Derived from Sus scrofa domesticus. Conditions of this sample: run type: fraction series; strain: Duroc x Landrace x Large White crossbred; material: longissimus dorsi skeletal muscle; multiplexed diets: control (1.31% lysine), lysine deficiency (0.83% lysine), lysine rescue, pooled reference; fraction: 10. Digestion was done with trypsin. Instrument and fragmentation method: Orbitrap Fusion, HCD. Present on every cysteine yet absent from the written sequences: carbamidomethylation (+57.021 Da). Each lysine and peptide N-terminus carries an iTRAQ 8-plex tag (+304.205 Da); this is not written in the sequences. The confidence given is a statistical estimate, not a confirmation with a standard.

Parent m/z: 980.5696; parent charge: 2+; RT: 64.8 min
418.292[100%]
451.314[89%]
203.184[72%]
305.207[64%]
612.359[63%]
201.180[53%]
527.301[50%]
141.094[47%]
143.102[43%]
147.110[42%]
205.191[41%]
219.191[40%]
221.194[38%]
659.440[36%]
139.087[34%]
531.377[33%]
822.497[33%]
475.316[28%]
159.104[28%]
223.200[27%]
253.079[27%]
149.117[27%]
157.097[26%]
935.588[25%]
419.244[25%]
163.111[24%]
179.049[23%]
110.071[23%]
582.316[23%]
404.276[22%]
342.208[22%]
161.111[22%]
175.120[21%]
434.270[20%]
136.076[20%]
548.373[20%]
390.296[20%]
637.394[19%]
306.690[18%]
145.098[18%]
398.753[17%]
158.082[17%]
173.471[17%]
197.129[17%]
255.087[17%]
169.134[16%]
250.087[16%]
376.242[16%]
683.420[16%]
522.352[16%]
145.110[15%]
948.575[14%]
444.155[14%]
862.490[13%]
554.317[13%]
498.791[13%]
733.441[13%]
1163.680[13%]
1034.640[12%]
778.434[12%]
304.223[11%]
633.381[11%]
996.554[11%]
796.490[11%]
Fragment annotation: [(451.314, "y1 +K"), (522.352, "y2 +A"), (418.292, "b1 +I"), (531.377, "b2 +I"), (659.440, "b3 +Q"), (822.497, "b4 +Y"), (935.588, "b5 +I"), (1034.640, "b6 +V"), (1163.680, "b7 +E"), (633.381, "y3-NH3"), (733.441, "y4-CH4SO"), (862.490, "y5-CH4SO"), (390.296, "a1"), (136.076, "immonium Y")]
Match: IIQYIVEM(+15.99)QAK
Confidence in the match: confident, 99%
Modifications: oxidation on M8
Error: -4.0 ppm
Intensity explained: 25%
Residues whose order the peaks leave open: M8-Q9